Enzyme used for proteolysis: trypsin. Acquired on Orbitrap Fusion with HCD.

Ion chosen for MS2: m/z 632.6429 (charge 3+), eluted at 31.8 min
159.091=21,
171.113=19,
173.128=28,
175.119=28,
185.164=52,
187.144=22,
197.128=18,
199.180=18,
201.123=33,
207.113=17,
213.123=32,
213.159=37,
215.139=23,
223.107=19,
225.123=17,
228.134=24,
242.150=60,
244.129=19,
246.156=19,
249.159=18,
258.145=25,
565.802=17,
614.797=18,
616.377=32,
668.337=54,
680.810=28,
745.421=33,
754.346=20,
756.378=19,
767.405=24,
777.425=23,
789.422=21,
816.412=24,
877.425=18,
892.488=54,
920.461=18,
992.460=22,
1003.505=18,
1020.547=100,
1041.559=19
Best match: GIRPEDVHDEPDFIEK
Conf.: 90%
Alternative assignments: n/a
Monoisotopic mass: 1894.9061 Da; Precursor mass error: +0.4 ppm; Share of listed intensity explained: 21%; Bond coverage: 7 of 15; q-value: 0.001; Measured neutral mass: 1894.907 Da; Cleavage: one end was not made by the enzyme
Identified fragments:
ion	m/z
b_2	171.11
y_2-H2O	258.15
y_10^2+	614.80
b_6	668.34
b_12^2+	680.81
b_13^2+	754.35
b_7	767.41
y_7	877.43
y_8	992.46